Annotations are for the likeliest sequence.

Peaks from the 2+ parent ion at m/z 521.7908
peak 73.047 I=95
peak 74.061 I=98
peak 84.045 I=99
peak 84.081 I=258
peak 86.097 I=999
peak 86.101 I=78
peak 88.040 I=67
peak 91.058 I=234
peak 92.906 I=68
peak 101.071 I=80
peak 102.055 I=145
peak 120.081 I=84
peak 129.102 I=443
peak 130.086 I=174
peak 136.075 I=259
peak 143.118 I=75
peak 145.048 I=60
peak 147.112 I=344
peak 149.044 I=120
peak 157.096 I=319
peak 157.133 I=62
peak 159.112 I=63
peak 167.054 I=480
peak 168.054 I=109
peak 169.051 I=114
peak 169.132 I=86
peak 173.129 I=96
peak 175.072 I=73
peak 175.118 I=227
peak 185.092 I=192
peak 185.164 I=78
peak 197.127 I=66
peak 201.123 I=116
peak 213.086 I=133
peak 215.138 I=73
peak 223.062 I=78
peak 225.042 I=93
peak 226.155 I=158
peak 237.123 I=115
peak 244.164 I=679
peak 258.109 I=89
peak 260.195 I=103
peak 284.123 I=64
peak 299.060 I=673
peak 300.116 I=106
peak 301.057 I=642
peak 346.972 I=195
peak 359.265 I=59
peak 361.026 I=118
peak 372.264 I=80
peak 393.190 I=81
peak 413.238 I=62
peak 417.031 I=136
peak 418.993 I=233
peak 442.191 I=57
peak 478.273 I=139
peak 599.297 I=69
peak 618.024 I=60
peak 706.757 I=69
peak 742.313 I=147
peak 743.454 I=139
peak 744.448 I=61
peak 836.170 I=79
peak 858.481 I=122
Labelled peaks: 147.112 (y1), 260.195 (y2), 359.265 (y3), 743.454 (y7), 858.481 (y8), 478.273 (y9(2+)), 185.092 (b2), 300.116 (b3), 442.191 (b5), 129.102 (y1-H2O), 130.086 (y1-NH3), 157.096 (a2), 258.109 (int(DAA)), 284.123 (int(PDA)), 413.238 (int(ALEV)), 84.045 (imm(E-H2O)), 84.081 (imm(K-NH3)), 86.097 (imm(L/I)), 88.040 (imm(D)), 102.055 (imm(E))
Candidate sequences:
1. SPDAALEVIK - 99%
Mods: none
Molecular formula: C46H79N11O16
Calculated monoisotopic mass: 1041.5706 Da
Precursor error: -3.4 ppm
Explained intensity: 37%
Bonds covered: 7 of 9
From protein: Putative Transcriptional regulator, Crp/Fnr family (NITMOv2_3199, A0A0K2GF65)
Protein's organism: Nitrospira moscoviensis

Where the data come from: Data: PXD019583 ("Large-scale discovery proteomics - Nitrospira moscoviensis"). Sample: Nitrospira moscoviensis. Experimental condition: run type: fraction series; strain: M-1; genome: NZ_CP011801.1; material: cells; medium: NOB mineral salts medium with nitrite; setting: membrane bioreactor, steady state; extract: soluble protein fraction, high pH reversed-phase fractionated; fraction: high pH fraction 2. Proteins were subjected to digestion with trypsin. These spectra were measured on Q Exactive.